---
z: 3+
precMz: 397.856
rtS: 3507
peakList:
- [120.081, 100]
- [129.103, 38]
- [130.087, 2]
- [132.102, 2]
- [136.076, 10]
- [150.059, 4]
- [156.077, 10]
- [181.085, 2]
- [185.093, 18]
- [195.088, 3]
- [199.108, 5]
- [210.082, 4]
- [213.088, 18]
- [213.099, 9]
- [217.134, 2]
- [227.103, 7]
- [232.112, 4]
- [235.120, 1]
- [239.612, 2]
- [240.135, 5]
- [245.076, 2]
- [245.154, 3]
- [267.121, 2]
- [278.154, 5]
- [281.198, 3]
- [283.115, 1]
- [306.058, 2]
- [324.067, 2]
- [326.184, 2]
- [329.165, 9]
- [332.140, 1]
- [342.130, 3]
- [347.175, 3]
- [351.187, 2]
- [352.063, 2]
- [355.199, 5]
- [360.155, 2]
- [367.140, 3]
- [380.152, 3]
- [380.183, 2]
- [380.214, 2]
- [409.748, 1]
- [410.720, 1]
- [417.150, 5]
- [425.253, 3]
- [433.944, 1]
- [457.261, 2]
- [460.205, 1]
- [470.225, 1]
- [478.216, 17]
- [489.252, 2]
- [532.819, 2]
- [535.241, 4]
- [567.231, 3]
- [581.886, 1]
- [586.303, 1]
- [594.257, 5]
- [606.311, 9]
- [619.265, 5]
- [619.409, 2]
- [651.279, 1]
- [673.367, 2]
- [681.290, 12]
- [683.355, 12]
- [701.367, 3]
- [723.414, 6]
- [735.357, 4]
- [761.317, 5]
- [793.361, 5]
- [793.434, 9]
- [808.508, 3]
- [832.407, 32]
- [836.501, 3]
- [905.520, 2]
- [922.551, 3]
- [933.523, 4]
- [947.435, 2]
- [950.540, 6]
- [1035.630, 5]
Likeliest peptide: FPDPEKPCKM - 99%
Chemical formula: C53H82N12O15S2
Bond coverage: 7 of 9
Protein match: ATPase GET3 (GET3, O43681)
Precursor neutral mass: 1190.546 Da
Residues the ladder does not order: F1-P2, P7-C8
Assigned peaks: 120.081 (imm F); 832.407 (y7); 478.216 (y4); 683.355 (internal-PEKPCK); 606.311 (y5); 329.165 (internal-KPC); 278.154 (y2); 355.199 (internal-PEK); 150.059 (y1); 735.357 (y6); 342.130 (internal-DPE); 239.612 (y4(2+)); 360.155 (b3); 217.134 (a2); 457.261 (internal-KPCK); 947.435 (y8); 460.205 (y4-H2O); 470.225 (internal-DPEK)

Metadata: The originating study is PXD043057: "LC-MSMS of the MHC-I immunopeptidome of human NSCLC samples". Sample from Homo sapiens. Sample conditions: material: lung tumor tissue; clinical group: non-small cell lung carcinoma; extract: MHC class I immunoprecipitation (W6/32), eluted peptides. Enzyme field: none; sample not digested. Instrument: orbitrap.